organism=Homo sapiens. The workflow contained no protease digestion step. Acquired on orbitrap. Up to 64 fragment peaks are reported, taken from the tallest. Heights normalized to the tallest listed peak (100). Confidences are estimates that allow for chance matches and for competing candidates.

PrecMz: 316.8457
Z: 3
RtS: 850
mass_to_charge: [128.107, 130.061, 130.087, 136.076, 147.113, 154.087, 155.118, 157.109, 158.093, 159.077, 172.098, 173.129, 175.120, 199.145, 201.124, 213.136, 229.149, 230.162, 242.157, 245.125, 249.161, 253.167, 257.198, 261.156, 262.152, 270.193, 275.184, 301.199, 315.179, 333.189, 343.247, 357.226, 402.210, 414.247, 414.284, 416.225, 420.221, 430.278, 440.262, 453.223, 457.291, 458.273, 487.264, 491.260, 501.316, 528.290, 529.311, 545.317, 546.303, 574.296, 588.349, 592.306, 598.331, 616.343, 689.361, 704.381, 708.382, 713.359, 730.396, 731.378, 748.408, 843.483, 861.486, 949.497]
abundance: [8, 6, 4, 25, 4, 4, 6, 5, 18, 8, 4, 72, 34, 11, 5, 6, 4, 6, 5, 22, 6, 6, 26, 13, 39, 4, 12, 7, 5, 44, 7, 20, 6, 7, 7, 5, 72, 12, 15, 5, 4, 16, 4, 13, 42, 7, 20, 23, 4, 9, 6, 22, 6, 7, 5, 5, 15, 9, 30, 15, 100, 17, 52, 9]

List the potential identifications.
SIRTASASR
Match confidence: 99%
Close rivals: -

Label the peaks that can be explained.
y7+ at 748.408, a2+ at 173.129, y4+ at 420.221, y8+ at 861.486, y3+ at 333.189, a5+ at 501.316, y2+ at 262.152, y1+ at 175.120, y7-H2O+ at 730.396, y6+ at 592.306, y2-NH3+ at 245.125, b3+ at 357.226, b5+ at 529.311, y1-NH3+ at 158.093, y8-H2O+ at 843.483, b4+ at 458.273, y7-NH3+ at 731.378, b4-H2O+ at 440.262, y5+ at 491.260, a4+ at 430.278, y6-H2O+ at 574.296, int AS at 159.077, b6+ at 616.343, y4-H2O+ at 402.210, a6+ at 588.349, b6-H2O+ at 598.331, b2+ at 201.124, int RTAS at 416.225, y3-H2O+ at 315.179, y1-H2O+ at 157.109, int IR at 270.193

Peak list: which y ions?
y1, y2, y3, y4, y5, y6, y7 and y8.

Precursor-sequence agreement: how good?
With a calculated m/z of 316.8456, the error comes to +0.5 ppm.

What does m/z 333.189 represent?
Identity of m/z 333.189: y3+ - the last 3 residues (ASR), charge 1+.

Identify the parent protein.
Keratin, type II cytoskeletal 7 (KRT7, P08729), residues 456 to 464.